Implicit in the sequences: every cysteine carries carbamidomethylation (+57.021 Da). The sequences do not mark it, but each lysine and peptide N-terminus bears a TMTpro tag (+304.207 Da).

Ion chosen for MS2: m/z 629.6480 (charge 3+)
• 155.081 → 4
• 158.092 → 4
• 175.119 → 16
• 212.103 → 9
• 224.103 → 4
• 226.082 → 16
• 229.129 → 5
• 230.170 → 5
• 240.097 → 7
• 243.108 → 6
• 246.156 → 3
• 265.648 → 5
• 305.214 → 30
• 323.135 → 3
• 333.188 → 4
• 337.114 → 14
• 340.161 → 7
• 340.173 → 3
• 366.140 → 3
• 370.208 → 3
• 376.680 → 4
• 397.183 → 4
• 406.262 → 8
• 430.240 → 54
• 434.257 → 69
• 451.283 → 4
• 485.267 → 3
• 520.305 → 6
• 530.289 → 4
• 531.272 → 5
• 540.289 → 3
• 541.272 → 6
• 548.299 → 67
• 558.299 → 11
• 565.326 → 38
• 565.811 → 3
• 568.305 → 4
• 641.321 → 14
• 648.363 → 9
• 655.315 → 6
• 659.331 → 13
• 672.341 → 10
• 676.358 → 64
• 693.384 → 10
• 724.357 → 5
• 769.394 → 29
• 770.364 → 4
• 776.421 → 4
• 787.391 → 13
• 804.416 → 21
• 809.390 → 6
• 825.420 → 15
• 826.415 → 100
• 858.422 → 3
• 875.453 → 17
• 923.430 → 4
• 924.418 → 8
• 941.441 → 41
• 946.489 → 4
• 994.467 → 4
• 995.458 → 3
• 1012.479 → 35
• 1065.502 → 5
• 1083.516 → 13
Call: ENQQAAN[+0.9840]GPNQPSAR
Match probability: 99%
Molecular formula: C70[13C]7H124N24[15N]2O29
Error: +1.0 ppm
Cleavages seen: 14 of 14
Annotation:
  826.415 y8
  434.257 b1
  548.299 b2
  676.358 b3
  430.240 y4
  941.441 y9
  1012.479 y10
  305.214 tag ion
  769.394 y7
  804.416 b4
  875.453 b5
  175.119 y1
  659.331 b3-17
  787.391 b4-17
  1083.516 y11
  558.299 y5
  672.341 y6
  212.103 internal PN
  648.363 a3
  924.418 y9-17
  406.262 a1
  340.161 internal PNQ
  655.315 y6-17
  520.305 a2
  809.390 y8-17
  541.272 y5-17
  243.108 internal NQ
  1065.502 y11-18
  531.272 b2-17
  229.129 y2-17
  776.421 a4
  994.467 y10-18
  530.289 b2-18
  155.081 internal GP
  923.430 y9-18
  158.092 y1-17
  946.489 b6
  333.188 y3
  397.183 internal GPNQ
  995.458 y10-17
  246.156 y2
  858.422 b5-17
  540.289 y5-18

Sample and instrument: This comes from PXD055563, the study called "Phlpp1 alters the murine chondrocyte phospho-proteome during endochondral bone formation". Source species: Mus musculus. Conditions of this sample: material: chondrocytes; extract: total protein (unenriched); fraction: 06. Proteins were subjected to digestion with trypsin. Measured on Orbitrap Fusion Lumos.